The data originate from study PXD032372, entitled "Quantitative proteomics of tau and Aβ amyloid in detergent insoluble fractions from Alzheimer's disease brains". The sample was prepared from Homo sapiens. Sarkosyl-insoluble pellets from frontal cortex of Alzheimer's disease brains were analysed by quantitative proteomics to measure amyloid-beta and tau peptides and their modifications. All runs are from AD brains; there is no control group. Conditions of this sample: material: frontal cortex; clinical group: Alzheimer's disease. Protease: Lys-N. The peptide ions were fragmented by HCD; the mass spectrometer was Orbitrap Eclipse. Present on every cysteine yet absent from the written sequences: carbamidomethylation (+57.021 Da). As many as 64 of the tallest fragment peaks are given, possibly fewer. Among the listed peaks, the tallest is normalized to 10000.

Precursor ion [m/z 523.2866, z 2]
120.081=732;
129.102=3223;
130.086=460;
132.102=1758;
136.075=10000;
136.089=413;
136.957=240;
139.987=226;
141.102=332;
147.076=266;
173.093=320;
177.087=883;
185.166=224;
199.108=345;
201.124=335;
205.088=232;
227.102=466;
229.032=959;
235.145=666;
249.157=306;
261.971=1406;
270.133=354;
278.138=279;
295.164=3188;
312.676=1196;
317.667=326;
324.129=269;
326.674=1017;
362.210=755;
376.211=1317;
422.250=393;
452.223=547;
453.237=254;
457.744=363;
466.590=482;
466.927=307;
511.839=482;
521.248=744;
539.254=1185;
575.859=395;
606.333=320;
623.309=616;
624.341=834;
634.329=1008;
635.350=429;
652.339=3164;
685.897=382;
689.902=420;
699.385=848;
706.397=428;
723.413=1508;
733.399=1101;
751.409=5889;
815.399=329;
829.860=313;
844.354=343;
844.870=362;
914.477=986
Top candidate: KGEHSIVYL
Confidence: high, 99%
Also possible: none close
PTMs: none | Theoretical neutral mass: 1044.5604 Da | Error: -1.7 ppm | Intensity explained: 62% | Backbone bonds with an ion: 5 of 8 | Order not shown by the fragments: K1-H4
Fragment ions: 132.102 (y1); 295.164 (y2); 452.223 (b4); 539.254 (b5); 270.133 (b5++); 652.339 (b6); 326.674 (b6++); 751.409 (b7); 376.211 (b7++); 914.477 (b8); 457.744 (b8++); 521.248 (b5-H2O); 634.329 (b6-H2O); 317.667 (b6-H2O++); 733.399 (b7-H2O); 723.413 (a7); 201.124 (internal SI); 324.129 (internal GEH); 136.075 (imm. Y)